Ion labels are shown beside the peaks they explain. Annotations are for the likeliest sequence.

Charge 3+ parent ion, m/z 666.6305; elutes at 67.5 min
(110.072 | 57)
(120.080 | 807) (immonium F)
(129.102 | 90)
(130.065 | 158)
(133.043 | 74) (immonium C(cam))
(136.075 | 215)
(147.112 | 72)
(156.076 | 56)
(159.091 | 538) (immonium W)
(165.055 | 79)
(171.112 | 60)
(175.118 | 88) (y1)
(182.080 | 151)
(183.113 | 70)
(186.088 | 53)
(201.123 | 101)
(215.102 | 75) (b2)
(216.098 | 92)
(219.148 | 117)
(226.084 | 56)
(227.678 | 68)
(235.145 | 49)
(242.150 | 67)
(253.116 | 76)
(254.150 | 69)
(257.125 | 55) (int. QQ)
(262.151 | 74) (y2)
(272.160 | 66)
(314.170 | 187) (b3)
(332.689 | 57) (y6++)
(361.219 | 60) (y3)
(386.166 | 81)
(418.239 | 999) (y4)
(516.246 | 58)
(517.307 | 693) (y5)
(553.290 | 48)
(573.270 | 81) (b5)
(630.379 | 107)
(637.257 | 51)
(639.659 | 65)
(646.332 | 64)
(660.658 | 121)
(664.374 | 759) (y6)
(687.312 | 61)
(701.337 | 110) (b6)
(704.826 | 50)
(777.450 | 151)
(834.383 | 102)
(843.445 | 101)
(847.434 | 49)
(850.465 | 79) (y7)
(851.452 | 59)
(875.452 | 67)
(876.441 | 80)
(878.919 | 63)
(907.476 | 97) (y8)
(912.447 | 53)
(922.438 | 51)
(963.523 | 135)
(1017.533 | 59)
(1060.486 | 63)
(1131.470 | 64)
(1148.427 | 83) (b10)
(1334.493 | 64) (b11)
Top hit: VDVMQQC[Carbamidomethyl]DDGWFVGVSR (confidence 0.99)
Modifications: carbamidomethylation on C7
Chemical formula: C85H128N24O28S2
Explained intensity: 58%
Bond coverage: 12 of 16
Source protein: Vinexin (SORBS3, O60504)

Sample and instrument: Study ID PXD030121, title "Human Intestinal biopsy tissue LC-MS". Sample: Homo sapiens. Protein digestion was performed with trypsin. How were the spectra acquired? On Orbitrap Exploris 480, using HCD.